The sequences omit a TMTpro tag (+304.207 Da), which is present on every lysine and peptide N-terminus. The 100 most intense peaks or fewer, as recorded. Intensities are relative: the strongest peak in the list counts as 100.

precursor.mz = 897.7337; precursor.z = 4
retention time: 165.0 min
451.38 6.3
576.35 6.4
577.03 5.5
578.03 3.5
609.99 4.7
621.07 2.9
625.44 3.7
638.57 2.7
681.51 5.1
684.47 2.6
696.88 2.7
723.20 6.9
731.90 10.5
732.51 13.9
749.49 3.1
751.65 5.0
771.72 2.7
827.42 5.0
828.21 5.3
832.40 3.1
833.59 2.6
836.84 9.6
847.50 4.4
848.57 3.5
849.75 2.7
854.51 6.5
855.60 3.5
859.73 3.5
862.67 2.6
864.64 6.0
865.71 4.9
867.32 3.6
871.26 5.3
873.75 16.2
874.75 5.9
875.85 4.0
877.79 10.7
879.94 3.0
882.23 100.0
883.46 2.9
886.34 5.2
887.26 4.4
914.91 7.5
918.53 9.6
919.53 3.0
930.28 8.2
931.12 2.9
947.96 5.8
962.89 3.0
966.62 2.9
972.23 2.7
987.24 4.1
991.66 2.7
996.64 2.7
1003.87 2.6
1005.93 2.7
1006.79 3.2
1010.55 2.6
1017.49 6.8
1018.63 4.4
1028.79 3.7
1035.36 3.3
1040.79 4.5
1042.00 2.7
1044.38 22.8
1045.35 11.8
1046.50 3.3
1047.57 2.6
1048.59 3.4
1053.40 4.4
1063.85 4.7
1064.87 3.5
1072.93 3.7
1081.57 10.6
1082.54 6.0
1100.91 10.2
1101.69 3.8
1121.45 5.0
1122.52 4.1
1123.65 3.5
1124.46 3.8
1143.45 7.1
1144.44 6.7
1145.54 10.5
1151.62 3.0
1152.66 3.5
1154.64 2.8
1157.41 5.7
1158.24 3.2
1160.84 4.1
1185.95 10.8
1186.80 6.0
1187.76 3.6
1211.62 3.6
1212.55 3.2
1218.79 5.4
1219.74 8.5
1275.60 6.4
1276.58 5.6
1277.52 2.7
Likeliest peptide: IRFPGFEPLTPWILDLLGHYAVM[+15.9949]NNPTR
Certainty: high
Alternative assignments: n/a
Mods: oxidation on M23 | Calculated monoisotopic mass: 3586.9084 Da | Precursor error: -0.7 ppm | Intensity explained: 22% | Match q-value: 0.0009 | Protein match: Interleukin enhancer-binding factor 2 (ILF2, Q12905) | Measured neutral mass: 3586.906 Da | Residues the ladder does not order: I1-E7, P8-T10, P11-W12, L14-D15, V22-R28
Ion assignments: b10^2+ at 731.90, b19^3+ at 836.84, y7 at 847.50, b12^2+ at 873.75, y8 at 918.53, y8 isotope at 919.53, b13^2+ at 930.28, b15^2+ at 1044.38, y9 at 1081.57, y9 isotope at 1082.54, b16^2+ at 1100.91, b7 at 1151.62, b18^2+ at 1185.95, y11 at 1275.60, y11 isotope at 1276.58

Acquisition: The analysed material came from Homo sapiens. Sample details: strain: HEK293T; material: cultured cells; extract: AHA-labelled newly synthesized proteins, streptavidin enrichment. The peptides come from proteins digested with trypsin. Spectra from Orbitrap Fusion Lumos, fragmentation method CID. Fragment masses are of low resolution, good to about 0.5 m/z.